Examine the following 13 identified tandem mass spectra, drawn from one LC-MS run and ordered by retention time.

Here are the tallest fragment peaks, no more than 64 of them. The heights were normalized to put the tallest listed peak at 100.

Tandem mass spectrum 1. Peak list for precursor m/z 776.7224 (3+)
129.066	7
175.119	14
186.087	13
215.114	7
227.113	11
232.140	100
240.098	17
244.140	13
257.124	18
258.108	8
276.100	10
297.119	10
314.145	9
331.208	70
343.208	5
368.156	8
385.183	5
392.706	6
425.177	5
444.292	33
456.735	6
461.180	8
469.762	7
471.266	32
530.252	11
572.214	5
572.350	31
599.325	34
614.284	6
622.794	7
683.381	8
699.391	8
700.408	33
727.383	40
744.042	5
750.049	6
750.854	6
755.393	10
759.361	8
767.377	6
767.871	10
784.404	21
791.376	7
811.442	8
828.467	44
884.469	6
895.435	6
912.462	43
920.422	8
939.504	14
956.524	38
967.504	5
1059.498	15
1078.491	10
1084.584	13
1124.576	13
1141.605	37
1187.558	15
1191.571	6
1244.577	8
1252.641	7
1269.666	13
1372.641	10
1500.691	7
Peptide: SRVQQQGQM(ox)QGQQQQQIVGR
ID confidence: 99%
Error: -2.5 ppm | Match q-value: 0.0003 | Source protein: BnaC01g19310D protein (BnaC01g19310D, A0A078GVU3) | Protein positions: 130-149
Fragment ions: 175.119 = y1+, 186.087 = internal QG, 215.114 = y2-NH3+, 227.113 = b2-NH3+, 232.140 = y2+, 244.140 = b2+, 257.124 = internal QQ, 276.100 = internal QM(ox), 314.145 = internal QQG, 331.208 = y3+, 343.208 = b3+, 385.183 = internal QQQ, 392.706 = b7++, 444.292 = y4+, 456.735 = b8++, 461.180 = internal QGQM(ox), 471.266 = b4+, 530.252 = b9++, 572.350 = y5+, 599.325 = b5+, 614.284 = b11-NH3++, 622.794 = b11++, 683.381 = y6-NH3+, 699.391 = a6+, 700.408 = y6+, 727.383 = b6+, 750.854 = b13++, 755.393 = precursor-CH4SO+++, 767.377 = b7-NH3+, 784.404 = b7+, 811.442 = y7-NH3+, 828.467 = y7+, 884.469 = a8+, 895.435 = b8-NH3+, 912.462 = b8+, 939.504 = y8-NH3+, 956.524 = y8+, 1059.498 = b9+, 1084.584 = y9+, 1124.576 = y10-NH3+, 1141.605 = y10+, 1187.558 = b10+, 1244.577 = b11+, 1252.641 = y11-NH3+, 1269.666 = y11+, 1372.641 = b12+, 1500.691 = b13+

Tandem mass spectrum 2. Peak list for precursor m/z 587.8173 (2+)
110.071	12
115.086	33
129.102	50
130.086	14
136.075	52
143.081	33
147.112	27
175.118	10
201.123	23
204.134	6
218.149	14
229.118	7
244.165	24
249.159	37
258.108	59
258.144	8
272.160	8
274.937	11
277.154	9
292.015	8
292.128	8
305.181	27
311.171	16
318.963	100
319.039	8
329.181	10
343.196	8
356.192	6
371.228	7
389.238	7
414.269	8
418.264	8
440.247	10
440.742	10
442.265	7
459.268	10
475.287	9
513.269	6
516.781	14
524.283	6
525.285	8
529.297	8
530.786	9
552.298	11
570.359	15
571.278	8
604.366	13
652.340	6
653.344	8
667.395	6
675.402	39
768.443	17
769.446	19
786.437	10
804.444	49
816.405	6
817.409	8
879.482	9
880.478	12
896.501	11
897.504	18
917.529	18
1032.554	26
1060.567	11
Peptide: AADLEASKLEK
ID confidence: 99%
Error: -3.5 ppm | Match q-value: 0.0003
Fragment ions: 115.086 = a2+, 129.102 = y1-H2O+, 130.086 = y1-NH3+, 143.081 = b2+, 147.112 = y1+, 258.108 = b3+, 258.144 = y2-H2O+, 371.228 = y3-H2O+, 389.238 = y3+, 459.268 = y8++, 516.781 = y9++, 552.298 = y10++, 604.366 = y5+, 675.402 = y6+, 786.437 = y7-H2O+, 804.444 = y7+, 917.529 = y8+, 1032.554 = y9+

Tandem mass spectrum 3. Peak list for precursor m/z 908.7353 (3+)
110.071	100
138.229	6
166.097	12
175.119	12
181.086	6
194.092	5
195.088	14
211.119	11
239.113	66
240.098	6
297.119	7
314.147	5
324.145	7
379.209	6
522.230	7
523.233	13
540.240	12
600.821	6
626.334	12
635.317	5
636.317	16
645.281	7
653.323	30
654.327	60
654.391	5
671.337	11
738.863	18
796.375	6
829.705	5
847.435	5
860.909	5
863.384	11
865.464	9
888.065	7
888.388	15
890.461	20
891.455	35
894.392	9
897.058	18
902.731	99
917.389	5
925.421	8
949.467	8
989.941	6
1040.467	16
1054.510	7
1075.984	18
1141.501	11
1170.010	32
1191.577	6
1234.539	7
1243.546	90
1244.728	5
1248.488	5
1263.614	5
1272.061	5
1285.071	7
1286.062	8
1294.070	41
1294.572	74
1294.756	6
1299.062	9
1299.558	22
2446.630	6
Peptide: HTFGMATEEEDREHYPGTTTGTTR
ID confidence: 99%
Error: -1.5 ppm | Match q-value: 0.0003 | Source protein: BnaA01g28600D protein (BnaA01g28600D, A0A078G593) | Protein positions: 191-214
Fragment ions: 110.071 = Imm-H, 175.119 = y1+, 211.119 = a2+, 239.113 = b2+, 645.281 = b6+, 738.863 = y13++, 796.375 = y14++, 891.455 = y9+, 902.731 = precursor-H2O+++, 917.389 = b15++, 925.421 = y16++, 989.941 = y17++, 1040.467 = y18++, 1054.510 = y10+, 1075.984 = y19++, 1141.501 = y20++, 1170.010 = y21++, 1191.577 = y11+, 1234.539 = y22-H2O++, 1243.546 = y22++, 1248.488 = b11+, 1285.071 = y23-H2O++, 1294.070 = y23++, 1294.572 = y23++ isotope

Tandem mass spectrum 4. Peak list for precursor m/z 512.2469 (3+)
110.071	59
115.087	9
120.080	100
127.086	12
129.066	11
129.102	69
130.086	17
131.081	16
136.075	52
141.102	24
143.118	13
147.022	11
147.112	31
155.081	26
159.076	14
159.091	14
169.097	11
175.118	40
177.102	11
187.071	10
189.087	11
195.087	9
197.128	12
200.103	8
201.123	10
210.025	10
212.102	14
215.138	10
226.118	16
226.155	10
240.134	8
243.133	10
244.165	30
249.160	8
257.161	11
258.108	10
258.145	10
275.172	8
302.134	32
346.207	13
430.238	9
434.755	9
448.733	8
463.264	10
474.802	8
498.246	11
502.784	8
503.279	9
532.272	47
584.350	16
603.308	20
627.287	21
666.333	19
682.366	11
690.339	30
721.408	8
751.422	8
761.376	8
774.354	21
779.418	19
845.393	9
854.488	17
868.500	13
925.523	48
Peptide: GFGHVEFASAGEAQK
ID confidence: 99%
Error: -1.5 ppm | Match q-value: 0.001
Fragment ions: 110.071 = Imm-H, 120.080 = Imm-F, 129.102 = y1-H2O+, 130.086 = y1-NH3+, 147.112 = y1+, 177.102 = a2+, 257.161 = y2-H2O+, 258.108 = internal AGE, 258.145 = y2-NH3+, 275.172 = y2+, 346.207 = y3+, 498.246 = b5+, 532.272 = y5+, 603.308 = y6+, 627.287 = b6+, 690.339 = y7+, 761.376 = y8+, 774.354 = b7+, 845.393 = b8+

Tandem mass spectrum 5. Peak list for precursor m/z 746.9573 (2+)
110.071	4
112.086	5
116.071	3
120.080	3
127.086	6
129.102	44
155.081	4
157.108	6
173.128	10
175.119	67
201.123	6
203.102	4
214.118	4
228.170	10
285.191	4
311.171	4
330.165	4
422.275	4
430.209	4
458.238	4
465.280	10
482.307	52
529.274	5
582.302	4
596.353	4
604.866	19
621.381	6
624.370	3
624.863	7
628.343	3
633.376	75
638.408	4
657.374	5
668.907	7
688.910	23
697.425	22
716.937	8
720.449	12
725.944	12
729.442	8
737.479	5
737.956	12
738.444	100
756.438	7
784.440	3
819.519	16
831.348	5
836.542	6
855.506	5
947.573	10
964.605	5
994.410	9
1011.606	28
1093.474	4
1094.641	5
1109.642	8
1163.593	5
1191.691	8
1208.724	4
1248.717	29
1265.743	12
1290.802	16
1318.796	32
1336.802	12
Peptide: VKGPFQVVRPPLR
ID confidence: 99%
Error: -2.5 ppm | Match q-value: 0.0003
Fragment ions: 112.086 = Imm-R-NH3, 120.080 = Imm-F, 127.086 = internal GP-CO, 155.081 = internal GP, 157.108 = y1-H2O+, 175.119 = y1+, 228.170 = b2+, 285.191 = b3+, 430.209 = internal GPFQ, 465.280 = y4-NH3+, 482.307 = y4+, 596.353 = y10-NH3++, 604.866 = y10++, 621.381 = y5-NH3+, 624.863 = y11-NH3++, 633.376 = y11++, 638.408 = y5+, 657.374 = b6+, 688.910 = y12-NH3++, 697.425 = y12++, 720.449 = y6-NH3+, 737.479 = y6+, 737.956 = precursor-H2O++, 738.444 = precursor-NH3++, 756.438 = b7+, 819.519 = y7-NH3+, 836.542 = y7+, 855.506 = b8+, 947.573 = y8-NH3+, 964.605 = y8+, 1011.606 = b9+, 1094.641 = y9-NH3+, 1191.691 = y10-NH3+, 1208.724 = y10+, 1248.717 = y11-NH3+, 1265.743 = y11+, 1290.802 = a12+, 1318.796 = b12+
Probably co-isolated: SIEAVYDDDQNPK [z=2] - 201.123 = b2+, 330.165 = b3+, 831.348 = y7+, 994.410 = y8+, 1093.474 = y9+

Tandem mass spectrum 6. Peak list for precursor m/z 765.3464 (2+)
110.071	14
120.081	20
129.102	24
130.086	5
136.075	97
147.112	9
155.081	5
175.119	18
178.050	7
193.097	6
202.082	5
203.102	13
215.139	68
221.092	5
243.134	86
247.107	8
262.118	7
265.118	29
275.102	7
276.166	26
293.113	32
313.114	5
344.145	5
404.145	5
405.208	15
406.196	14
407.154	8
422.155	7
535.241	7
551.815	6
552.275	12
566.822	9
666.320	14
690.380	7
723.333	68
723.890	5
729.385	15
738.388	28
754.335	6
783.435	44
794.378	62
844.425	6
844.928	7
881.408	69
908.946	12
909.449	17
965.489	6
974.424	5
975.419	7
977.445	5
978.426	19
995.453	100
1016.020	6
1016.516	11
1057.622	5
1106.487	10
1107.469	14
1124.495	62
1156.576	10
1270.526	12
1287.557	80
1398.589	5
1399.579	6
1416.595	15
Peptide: IEYENSAGNFETR
ID confidence: 99%
Error: -0.8 ppm | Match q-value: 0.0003
Fragment ions: 120.081 = Imm-F, 136.075 = Imm-Y, 175.119 = y1+, 202.082 = internal NS, 215.139 = a2+, 243.134 = b2+, 262.118 = internal NF, 265.118 = internal EY-CO, 275.102 = internal EY-H2O, 276.166 = y2+, 293.113 = internal EY, 404.145 = internal EYE-H2O, 405.208 = y3+, 406.196 = b3+, 407.154 = internal YEN, 422.155 = internal EYE, 535.241 = b4+, 552.275 = y4+, 666.320 = y5+, 794.378 = y7+, 881.408 = y8+, 977.445 = y9-H2O+, 995.453 = y9+, 1106.487 = y10-H2O+, 1107.469 = b10-H2O+, 1124.495 = y10+, 1270.526 = y11-NH3+, 1287.557 = y11+, 1398.589 = y12-H2O+, 1399.579 = y12-NH3+, 1416.595 = y12+

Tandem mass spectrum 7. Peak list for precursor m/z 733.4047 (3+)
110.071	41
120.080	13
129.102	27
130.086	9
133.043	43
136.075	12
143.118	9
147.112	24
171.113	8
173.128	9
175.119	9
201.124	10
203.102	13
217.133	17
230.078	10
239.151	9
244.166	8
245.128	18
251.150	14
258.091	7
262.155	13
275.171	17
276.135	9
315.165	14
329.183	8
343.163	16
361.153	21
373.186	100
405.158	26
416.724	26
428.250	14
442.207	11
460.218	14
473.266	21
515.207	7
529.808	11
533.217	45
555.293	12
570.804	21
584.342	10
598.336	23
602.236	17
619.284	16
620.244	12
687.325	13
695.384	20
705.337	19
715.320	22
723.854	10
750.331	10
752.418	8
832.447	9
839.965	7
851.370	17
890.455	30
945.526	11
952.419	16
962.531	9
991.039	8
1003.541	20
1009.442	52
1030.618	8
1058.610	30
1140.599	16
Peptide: VRPQVDHLIHLSQATIDGAK
ID confidence: 90%
Error: -2.0 ppm | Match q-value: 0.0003
Fragment ions: 110.071 = Imm-H, 120.080 = b2-NH3++, 129.102 = y1-H2O+, 130.086 = y1-NH3+, 147.112 = y1+, 201.124 = y2-NH3+, 239.151 = b2-NH3+, 275.171 = y3+, 329.183 = y7-H2O++, 343.163 = internal QVD, 416.724 = b7++, 473.266 = b8++, 529.808 = b9++, 570.804 = y11++, 598.336 = b10++, 695.384 = b6+, 752.418 = y14++, 832.447 = b7+, 890.455 = y9+, 945.526 = b8+, 962.531 = b17++, 991.039 = b18++, 1003.541 = y10+, 1030.618 = a9+, 1058.610 = b9+, 1140.599 = y11+

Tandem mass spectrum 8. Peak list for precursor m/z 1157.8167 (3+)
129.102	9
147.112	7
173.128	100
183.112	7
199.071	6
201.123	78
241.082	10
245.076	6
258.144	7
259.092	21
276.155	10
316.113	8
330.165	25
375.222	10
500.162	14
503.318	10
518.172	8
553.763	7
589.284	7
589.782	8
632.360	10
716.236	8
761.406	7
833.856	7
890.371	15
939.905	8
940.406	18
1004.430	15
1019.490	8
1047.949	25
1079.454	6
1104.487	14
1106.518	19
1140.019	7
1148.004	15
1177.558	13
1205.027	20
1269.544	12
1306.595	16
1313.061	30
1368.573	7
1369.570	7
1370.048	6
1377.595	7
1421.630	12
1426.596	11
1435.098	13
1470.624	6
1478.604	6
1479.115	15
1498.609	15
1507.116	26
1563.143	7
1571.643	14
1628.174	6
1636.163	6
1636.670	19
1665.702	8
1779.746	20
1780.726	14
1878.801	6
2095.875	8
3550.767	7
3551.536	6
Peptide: SLEEGSDESENSLSEVNDEDEASEEEEKVEK
ID confidence: 99%
Error: -1.6 ppm | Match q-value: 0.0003
Fragment ions: 129.102 = y1-H2O+, 147.112 = y1+, 173.128 = a2+, 183.112 = b2-H2O+, 201.123 = b2+, 241.082 = internal EE-H2O, 245.076 = internal DE, 258.144 = y2-H2O+, 259.092 = internal EE, 276.155 = y2+, 316.113 = internal EEG, 330.165 = b3+, 375.222 = y3+, 503.318 = y4+, 553.763 = y9++, 589.284 = y10++, 589.782 = y10++ isotope, 632.360 = y5+, 761.406 = y6+, 890.371 = y15++, 939.905 = y16++, 940.406 = y16++ isotope, 1004.430 = y17++, 1019.490 = y8+, 1047.949 = y18++, 1104.487 = y19++, 1106.518 = y9+, 1148.004 = y20++, 1177.558 = y10+, 1205.027 = y21++, 1269.544 = y22++, 1306.595 = y11+, 1313.061 = y23++, 1368.573 = y24-H2O++, 1377.595 = y24++, 1421.630 = y12+, 1426.596 = y25-NH3++, 1435.098 = y25++, 1478.604 = y26++, 1479.115 = y26++ isotope, 1498.609 = y27-NH3++, 1507.116 = y27++, 1563.143 = y28-NH3++, 1571.643 = y28++, 1636.163 = y29++, 1636.670 = y29++ isotope, 1665.702 = y14+, 1779.746 = y15+, 1878.801 = y16+

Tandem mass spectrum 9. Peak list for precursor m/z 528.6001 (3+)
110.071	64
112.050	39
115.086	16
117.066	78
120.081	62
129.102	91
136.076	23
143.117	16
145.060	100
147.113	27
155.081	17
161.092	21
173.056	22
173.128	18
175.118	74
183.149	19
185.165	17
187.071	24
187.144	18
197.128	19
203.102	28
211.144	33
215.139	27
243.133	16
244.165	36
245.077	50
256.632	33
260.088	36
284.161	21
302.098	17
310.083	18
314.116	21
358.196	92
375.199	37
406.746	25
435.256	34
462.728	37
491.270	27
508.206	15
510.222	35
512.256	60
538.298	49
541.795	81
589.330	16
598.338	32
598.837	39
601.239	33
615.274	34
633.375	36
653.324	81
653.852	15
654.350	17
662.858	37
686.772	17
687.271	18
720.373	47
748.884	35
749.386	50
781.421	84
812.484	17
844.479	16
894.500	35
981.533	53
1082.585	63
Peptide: SGDELTSLKDYVTR
ID confidence: 95%
Error: -3.4 ppm
Fragment ions: 117.066 = a2+, 136.076 = Imm-Y, 145.060 = b2+, 173.056 = internal GD, 175.118 = y1+, 187.144 = internal LT-CO, 197.128 = internal LT-H2O, 215.139 = internal LT, 243.133 = internal EL, 245.077 = internal DE, 260.088 = b3+, 302.098 = internal GDE, 491.270 = y8++, 538.298 = y4+, 541.795 = y9++, 589.330 = y10-H2O++, 598.338 = y10++, 598.837 = y10++ isotope, 653.324 = y5+, 653.852 = y11-H2O++, 654.350 = y11-NH3++, 662.858 = y11++, 720.373 = y12++, 748.884 = y13++, 749.386 = y13++ isotope, 781.421 = y6+, 894.500 = y7+, 981.533 = y8+, 1082.585 = y9+

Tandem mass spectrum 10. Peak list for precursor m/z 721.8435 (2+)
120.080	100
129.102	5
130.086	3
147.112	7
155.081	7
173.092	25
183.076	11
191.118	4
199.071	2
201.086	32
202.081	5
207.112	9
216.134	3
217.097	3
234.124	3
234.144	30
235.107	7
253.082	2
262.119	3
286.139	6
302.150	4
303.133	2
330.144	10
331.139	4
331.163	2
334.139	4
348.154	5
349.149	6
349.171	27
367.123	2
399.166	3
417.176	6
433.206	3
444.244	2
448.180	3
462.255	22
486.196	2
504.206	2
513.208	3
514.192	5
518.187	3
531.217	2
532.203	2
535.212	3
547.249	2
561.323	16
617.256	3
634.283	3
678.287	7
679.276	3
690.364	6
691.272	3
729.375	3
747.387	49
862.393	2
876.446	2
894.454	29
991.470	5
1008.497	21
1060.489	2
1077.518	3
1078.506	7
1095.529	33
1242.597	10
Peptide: EAFSNFGEVIDSK
ID confidence: 99%
Error: -0.1 ppm | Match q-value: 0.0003
Fragment ions: 120.080 = Imm-F, 129.102 = y1-H2O+, 130.086 = y1-NH3+, 147.112 = y1+, 173.092 = a2+, 183.076 = b2-H2O+, 201.086 = b2+, 202.081 = internal SN, 207.112 = internal FS-CO, 216.134 = y2-H2O+, 217.097 = internal FS-H2O, 234.124 = internal NF-CO, 234.144 = y2+, 235.107 = internal FS, 262.119 = internal NF, 286.139 = internal GEV, 330.144 = b3-H2O+, 331.139 = internal FSN-H2O, 331.163 = y3-H2O+, 334.139 = internal FGE, 348.154 = b3+, 349.149 = internal FSN, 349.171 = y3+, 417.176 = b4-H2O+, 433.206 = internal FGEV, 444.244 = y4-H2O+, 448.180 = internal NFGE, 462.255 = y4+, 531.217 = b5-H2O+, 532.203 = b5-NH3+, 561.323 = y5+, 678.287 = b6-H2O+, 679.276 = b6-NH3+, 690.364 = y6+, 729.375 = y7-H2O+, 747.387 = y7+, 876.446 = y8-H2O+, 894.454 = y8+, 991.470 = y9-NH3+, 1008.497 = y9+, 1077.518 = y10-H2O+, 1078.506 = y10-NH3+, 1095.529 = y10+, 1242.597 = y11+

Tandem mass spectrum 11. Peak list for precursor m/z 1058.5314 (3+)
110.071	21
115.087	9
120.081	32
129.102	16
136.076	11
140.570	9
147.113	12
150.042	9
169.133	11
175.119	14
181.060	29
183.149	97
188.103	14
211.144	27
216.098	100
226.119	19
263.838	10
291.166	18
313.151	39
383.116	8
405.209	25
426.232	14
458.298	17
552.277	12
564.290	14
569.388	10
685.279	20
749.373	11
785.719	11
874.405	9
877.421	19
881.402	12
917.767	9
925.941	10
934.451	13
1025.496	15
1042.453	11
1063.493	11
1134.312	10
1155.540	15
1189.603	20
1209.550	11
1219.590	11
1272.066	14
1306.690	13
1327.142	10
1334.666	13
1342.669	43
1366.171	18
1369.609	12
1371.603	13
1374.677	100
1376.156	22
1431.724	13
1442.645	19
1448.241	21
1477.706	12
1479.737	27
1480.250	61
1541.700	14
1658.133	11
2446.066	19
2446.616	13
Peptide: SQPIPTENNEPVKVVVAESLDEM(ox)VFNSGK
ID confidence: 90%
Error: +4.0 ppm | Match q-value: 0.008
Fragment ions: 120.081 = Imm-F, 129.102 = y1-H2O+, 147.113 = y1+, 188.103 = a2+, 216.098 = b2+, 291.166 = y3+, 313.151 = b3+, 405.209 = y4+, 426.232 = b4+, 552.277 = y5+, 685.279 = internal PTENNE, 1042.453 = y9+, 1155.540 = y10+, 1342.669 = y25-CH4SO++, 1366.171 = y25-NH3++, 1371.603 = y12+, 1374.677 = y25++, 1442.645 = y13+, 1477.706 = y14-CH4SO+, 1479.737 = y27++, 1480.250 = y27++ isotope, 1541.700 = y14+

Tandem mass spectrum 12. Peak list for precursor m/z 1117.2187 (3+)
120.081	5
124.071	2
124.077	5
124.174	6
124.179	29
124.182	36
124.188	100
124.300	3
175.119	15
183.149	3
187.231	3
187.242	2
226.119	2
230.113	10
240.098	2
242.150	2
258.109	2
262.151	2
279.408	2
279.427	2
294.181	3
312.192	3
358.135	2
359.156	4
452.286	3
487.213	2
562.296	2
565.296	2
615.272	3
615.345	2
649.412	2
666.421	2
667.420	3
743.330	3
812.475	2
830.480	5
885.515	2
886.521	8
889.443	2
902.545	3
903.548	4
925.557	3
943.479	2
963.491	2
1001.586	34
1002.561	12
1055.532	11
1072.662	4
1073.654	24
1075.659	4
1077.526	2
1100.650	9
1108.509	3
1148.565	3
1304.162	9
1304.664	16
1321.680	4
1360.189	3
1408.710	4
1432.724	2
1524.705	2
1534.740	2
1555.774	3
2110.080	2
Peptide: TQEQQQPLTWPSGKNAFSGFDPNIIAEAFK
ID confidence: 90%
Error: -2.2 ppm | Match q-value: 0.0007
Fragment ions: 120.081 = Imm-F, 230.113 = b2+, 294.181 = y2+, 312.192 = internal PLT, 359.156 = b3+, 487.213 = b4+, 565.296 = y5+, 615.272 = b5+, 743.330 = b6+, 963.491 = y18++, 1002.561 = y9+, 1055.532 = y20++, 1148.565 = y21++, 1304.162 = y24++, 1304.664 = y24++ isotope, 1321.680 = y12+, 1408.710 = y13+, 1555.774 = y14+

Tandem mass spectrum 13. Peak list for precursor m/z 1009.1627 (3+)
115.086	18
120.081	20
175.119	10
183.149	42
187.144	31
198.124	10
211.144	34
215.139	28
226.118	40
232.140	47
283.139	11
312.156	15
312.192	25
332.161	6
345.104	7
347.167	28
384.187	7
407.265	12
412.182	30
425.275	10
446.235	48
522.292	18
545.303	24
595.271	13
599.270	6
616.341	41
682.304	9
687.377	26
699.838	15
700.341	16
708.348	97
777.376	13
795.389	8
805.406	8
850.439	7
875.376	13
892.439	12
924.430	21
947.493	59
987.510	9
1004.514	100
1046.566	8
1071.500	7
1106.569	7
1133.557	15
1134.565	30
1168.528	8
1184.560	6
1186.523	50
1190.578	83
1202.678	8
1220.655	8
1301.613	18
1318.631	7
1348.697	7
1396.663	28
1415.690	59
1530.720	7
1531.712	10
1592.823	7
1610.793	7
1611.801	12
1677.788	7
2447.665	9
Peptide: TIPIPVDGPESIEFDPQGEGPYAAVVDGR
ID confidence: 99%
Error: -1.8 ppm | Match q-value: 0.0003
Fragment ions: 120.081 = Imm-F, 175.119 = y1+, 183.149 = internal IP-CO, 187.144 = a2+, 198.124 = internal PQ-CO, 211.144 = internal IP, 215.139 = b2+, 226.118 = internal PQ, 232.140 = y2+, 283.139 = internal PQG, 312.156 = internal PVD, 312.192 = b3+, 332.161 = internal PYA, 347.167 = y3+, 407.265 = b4-H2O+, 412.182 = internal PQGE, 425.275 = b4+, 446.235 = y4+, 522.292 = internal PIPVD, 545.303 = y5+, 595.271 = internal PVDGPE, 616.341 = y6+, 687.377 = y7+, 699.838 = y14-NH3++, 700.341 = y14-NH3++ isotope, 708.348 = y14++, 850.439 = y8+, 947.493 = y9+, 1004.514 = y10+, 1106.569 = b11+, 1133.557 = y11+, 1190.578 = y12+, 1301.613 = y13-NH3+, 1318.631 = y13+, 1348.697 = b13+, 1415.690 = y14+, 1530.720 = y15+, 1531.712 = y15+ isotope, 1610.793 = b15+, 1611.801 = b15+ isotope, 1677.788 = y16+

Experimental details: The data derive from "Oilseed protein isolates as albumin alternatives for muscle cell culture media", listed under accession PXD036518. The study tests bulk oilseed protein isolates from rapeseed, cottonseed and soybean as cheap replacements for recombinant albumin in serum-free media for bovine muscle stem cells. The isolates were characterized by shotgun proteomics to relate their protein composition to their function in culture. Recorded for this sample: organism: Brassica napus; material: rapeseed protein isolate; extract: alkaline extraction, acid precipitation, soluble at pH 7.2, ultrafiltration 3 kDa. Protein cleavage by trypsin. These are HCD spectra acquired on Orbitrap Exploris 480.